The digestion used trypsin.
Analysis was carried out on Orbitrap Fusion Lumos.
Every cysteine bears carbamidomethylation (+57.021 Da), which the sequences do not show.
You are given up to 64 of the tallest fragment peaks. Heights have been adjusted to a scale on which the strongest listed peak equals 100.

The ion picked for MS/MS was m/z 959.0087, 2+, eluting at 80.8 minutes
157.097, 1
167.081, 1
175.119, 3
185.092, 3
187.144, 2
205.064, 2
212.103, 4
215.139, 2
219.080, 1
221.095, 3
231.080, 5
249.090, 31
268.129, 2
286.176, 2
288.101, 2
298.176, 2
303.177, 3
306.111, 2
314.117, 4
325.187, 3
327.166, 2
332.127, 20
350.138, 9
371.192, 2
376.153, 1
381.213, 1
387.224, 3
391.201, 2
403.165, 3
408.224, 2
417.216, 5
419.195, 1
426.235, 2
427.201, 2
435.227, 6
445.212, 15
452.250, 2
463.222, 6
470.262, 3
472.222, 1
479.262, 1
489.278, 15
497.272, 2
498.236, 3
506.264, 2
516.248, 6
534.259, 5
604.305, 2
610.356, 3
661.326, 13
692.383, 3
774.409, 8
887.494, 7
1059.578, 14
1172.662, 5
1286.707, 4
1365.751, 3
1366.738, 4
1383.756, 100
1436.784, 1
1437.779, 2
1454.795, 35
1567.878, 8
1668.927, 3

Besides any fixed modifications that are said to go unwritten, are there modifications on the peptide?
Yes. What should be reported: oxidation on M1.

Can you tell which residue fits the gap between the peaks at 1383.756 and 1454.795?
Observed difference: 71.039. Matching residue: alanine (A). Residue mass: 71.037.

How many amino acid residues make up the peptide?
19 residues long.

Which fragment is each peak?
157.097: int. VG; 175.119: y1; 185.092: b2-64; 187.144: int. TI-28; 212.103: int. PN; 215.139: int. TI; 221.095: a2; 231.080: b2-18; 249.090: b2; 286.176: int. TIA; 303.177: y3; 325.187: int. PNL; 332.127: b3-18; 350.138: b3; 387.224: int. TTIA; 426.235: int. PNLT; 435.227: a4; 445.212: b4-18; 463.222: b4; 470.262: b5-64; 489.278: y5; 497.272: int. PNLTA; 506.264: a5; 516.248: b5-18; 534.259: b5; 604.305: y6; 610.356: int. PNLTAL; 661.326: y7; 692.383: y14^2; 774.409: y8; 887.494: y9; 1059.578: y11; 1172.662: y12; 1286.707: y13; 1365.751: y14-18; 1366.738: y14-17; 1383.756: y14; 1436.784: y15-18; 1437.779: y15-17; 1454.795: y15; 1567.878: y16; 1668.927: y17

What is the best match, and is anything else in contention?
M(ox)TTIAPNLTALIGDSVGAR
Estimated confidence: 99%

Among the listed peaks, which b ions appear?
b2, b3, b4 and b5.